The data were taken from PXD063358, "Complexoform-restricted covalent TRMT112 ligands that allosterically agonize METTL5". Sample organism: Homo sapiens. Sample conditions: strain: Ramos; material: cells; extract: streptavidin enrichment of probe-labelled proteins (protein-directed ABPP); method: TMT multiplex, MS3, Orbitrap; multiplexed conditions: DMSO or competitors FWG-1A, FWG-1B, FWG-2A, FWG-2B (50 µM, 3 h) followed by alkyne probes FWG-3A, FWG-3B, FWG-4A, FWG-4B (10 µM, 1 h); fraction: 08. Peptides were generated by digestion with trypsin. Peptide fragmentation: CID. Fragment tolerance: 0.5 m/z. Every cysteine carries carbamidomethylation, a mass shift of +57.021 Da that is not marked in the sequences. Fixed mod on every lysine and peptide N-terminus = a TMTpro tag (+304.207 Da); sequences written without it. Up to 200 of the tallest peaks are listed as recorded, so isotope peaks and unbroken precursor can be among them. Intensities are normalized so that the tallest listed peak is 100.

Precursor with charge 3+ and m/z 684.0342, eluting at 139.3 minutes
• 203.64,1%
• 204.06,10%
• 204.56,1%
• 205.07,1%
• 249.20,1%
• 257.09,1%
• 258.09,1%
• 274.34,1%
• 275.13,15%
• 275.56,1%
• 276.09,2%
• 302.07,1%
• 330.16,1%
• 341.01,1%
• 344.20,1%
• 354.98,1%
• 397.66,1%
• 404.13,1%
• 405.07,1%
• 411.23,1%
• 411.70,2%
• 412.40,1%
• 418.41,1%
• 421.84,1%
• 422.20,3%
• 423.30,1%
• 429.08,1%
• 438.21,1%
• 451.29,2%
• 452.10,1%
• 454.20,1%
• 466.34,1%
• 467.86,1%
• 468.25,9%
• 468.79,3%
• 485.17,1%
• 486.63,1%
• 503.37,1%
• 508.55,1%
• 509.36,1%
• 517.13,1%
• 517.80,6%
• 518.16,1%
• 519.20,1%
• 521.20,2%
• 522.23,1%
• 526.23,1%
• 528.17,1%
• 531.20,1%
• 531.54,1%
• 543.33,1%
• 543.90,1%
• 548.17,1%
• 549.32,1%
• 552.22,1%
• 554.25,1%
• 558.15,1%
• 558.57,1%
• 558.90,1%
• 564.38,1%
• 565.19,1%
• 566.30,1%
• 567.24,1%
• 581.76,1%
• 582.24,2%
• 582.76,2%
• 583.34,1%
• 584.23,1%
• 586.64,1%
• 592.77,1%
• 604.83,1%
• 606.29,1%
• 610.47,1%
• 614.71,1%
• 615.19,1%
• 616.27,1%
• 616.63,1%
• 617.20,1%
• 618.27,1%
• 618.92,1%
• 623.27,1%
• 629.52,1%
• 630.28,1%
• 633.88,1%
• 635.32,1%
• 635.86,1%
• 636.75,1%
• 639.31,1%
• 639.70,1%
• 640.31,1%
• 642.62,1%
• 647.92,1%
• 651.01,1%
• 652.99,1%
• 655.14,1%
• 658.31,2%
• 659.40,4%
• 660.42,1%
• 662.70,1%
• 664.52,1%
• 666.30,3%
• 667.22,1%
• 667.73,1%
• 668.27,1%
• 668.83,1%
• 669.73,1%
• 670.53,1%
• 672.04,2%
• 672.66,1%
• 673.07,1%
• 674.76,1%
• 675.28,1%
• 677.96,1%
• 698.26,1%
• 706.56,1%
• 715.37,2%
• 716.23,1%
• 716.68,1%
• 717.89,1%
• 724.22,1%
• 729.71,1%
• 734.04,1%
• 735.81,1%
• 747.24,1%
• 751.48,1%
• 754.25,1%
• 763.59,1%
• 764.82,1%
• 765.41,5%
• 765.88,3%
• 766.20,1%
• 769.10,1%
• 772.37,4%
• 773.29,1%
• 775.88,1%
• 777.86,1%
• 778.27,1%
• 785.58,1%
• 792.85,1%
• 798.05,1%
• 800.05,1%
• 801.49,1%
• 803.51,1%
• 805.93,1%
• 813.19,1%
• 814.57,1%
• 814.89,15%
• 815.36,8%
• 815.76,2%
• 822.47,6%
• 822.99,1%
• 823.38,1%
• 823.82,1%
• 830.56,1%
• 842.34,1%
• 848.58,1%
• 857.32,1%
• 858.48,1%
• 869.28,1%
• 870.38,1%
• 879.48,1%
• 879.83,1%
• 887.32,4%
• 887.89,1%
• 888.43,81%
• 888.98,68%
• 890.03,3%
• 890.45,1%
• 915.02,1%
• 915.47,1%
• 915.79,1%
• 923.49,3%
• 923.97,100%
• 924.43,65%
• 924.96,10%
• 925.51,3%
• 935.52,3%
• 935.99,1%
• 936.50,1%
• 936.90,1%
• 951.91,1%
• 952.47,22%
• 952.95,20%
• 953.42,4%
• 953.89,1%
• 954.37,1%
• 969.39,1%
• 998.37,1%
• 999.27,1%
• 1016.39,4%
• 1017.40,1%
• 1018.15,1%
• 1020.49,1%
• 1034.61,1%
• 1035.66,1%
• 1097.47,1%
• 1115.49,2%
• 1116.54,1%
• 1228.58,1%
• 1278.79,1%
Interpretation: LIQYIVEDGGHVFAGQ (confident, 99%)
Mods: only the fixed ones; Molecular formula: C88[13C]7H145N21[15N]2O27; Mass error: -2.3 ppm; Intensity explained: 51%; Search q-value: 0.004; Source protein: Acetyl-CoA carboxylase 1 (ACACA, Q13085); Protein positions: 762-777; Organism: Homo sapiens; Observed mass: 2049.081 Da; Peptide ends: one end was not made by the enzyme; Order not fixed by the main ion series: L1-Q3, G10-H11
Marked peaks:
  923.97 b14^2
  888.43 b13^2
  952.47 b15^2
  275.13 y3
  814.89 b12^2
  204.06 y2
  468.25 b5^2
  517.80 b6^2
  822.47 b4
  765.41 b11^2
  1016.39 y10
  659.40 b3
  772.37 y8
  887.32 y9
  422.20 y4
  935.52 b5
  411.70 b4^2
  715.37 y7
  1017.40 y10 13C
  773.29 y8 13C
  660.42 b3 13C
  716.23 y7 13C
  423.30 y4 13C